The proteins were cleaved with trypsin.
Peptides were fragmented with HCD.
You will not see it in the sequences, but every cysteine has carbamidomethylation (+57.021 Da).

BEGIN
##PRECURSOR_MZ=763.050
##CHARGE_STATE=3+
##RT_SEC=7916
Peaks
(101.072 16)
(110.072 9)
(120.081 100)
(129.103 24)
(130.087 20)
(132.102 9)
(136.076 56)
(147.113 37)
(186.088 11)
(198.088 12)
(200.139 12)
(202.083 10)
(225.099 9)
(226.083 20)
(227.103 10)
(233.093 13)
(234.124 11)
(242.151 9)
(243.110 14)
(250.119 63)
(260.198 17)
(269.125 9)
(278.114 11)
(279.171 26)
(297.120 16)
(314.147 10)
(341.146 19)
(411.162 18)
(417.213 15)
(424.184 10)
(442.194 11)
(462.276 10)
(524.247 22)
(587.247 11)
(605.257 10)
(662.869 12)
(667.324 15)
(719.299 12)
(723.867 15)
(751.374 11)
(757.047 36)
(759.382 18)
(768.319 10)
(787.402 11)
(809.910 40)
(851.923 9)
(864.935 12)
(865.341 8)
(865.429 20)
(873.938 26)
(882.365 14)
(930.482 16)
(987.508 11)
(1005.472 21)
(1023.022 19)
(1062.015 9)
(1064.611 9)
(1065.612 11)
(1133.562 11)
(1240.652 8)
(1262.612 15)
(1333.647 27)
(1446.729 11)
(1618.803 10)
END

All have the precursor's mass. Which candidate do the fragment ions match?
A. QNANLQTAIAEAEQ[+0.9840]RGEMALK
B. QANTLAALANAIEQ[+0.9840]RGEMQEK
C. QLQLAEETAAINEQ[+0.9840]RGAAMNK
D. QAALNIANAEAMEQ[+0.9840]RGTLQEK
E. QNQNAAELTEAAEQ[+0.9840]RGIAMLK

Best fit: A
The b and y ion matches total 18 for A, 3 for B, 3 for C, 1 for D and 5 for E.

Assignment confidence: 0.99
Annotated peaks: y1 +K at 147.113 | y2 +L at 260.198 | y4 +MA at 462.276 | y10 at 1133.562 | y11 +E at 1262.612 | y12 +A at 1333.647 | y12^2+ at 667.324 | y13 +I at 1446.729 | y13^2+ at 723.867 | y14^2+ +A at 759.382 | y15 +T at 1618.803 | y15^2+ at 809.910 | y16^2+ +Q at 873.938 | y17^2+ +L at 930.482 | y18^2+ +N at 987.508 | y19^2+ +A at 1023.022 | b2 +QN at 243.110 | b3 +A at 314.147 | y1-H2O at 129.103 | y1-NH3 at 130.087 | y16-H2O^2+ at 864.935 | y16-NH3^2+ at 865.429 | b2-H2O at 225.099 | b2-NH3 at 226.083 | b3-NH3 at 297.120 | b4-NH3 at 411.162 | b5-NH3 at 524.247 | b19-H2O^2+ at 1005.472 | b20-H2O^2+ at 1062.015 | a1 at 101.072 | p-H2O^3+ at 757.047 | int NA at 186.088 | int LQ at 242.151